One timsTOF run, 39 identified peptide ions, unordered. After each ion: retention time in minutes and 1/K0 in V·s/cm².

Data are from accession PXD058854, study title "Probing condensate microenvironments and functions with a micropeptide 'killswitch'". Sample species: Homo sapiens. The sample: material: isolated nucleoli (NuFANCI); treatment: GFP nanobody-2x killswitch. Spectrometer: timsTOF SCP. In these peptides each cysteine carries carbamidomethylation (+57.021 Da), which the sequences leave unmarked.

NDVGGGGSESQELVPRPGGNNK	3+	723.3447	21.4	0.904
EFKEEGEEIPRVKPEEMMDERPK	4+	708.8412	29.9	0.930
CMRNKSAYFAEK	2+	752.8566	24.1	1.035
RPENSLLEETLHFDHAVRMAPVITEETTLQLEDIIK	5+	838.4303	61.2	1.029
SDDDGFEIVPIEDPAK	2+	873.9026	43.9	1.066
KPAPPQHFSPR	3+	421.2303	13.2	0.793
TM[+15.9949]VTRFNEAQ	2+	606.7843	16.7	0.886
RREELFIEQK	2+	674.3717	20.3	0.959
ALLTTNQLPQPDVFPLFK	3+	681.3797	59.4	0.897
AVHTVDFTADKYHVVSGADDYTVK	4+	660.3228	31.5	0.899
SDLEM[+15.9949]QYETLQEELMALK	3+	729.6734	58.6	0.930
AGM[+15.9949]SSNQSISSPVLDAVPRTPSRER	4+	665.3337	30.3	0.911
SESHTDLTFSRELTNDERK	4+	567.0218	23.7	0.803
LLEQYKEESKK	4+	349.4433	14.0	0.673
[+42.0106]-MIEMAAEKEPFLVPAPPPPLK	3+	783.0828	59.3	1.002
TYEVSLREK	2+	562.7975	18.9	0.892
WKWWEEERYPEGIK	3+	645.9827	36.9	0.875
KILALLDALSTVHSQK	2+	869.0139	45.6	1.220
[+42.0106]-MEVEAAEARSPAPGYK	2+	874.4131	30.5	1.131
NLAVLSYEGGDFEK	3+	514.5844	37.8	0.788
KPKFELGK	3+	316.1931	15.0	0.665
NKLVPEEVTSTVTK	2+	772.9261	27.4	1.025
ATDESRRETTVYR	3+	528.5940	11.5	0.779
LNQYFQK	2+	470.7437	19.4	0.803
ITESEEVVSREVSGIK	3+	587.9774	30.2	0.884
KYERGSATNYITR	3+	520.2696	14.7	0.767
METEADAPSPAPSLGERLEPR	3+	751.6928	31.6	0.901
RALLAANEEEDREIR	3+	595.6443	20.5	0.882
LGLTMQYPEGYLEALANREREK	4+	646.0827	47.7	0.859
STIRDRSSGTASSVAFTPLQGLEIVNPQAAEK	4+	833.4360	47.2	0.970
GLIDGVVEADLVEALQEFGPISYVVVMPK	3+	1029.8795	65.4	1.241
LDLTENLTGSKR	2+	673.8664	28.1	0.979
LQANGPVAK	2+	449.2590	13.4	0.774
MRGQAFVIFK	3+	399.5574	35.0	0.781
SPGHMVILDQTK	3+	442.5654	24.4	0.723
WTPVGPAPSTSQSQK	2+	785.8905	24.4	1.005
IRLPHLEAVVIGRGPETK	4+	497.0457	37.4	0.822
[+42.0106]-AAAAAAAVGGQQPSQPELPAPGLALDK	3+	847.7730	48.7	1.039
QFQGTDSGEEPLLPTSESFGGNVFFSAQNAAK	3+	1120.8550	53.0	1.085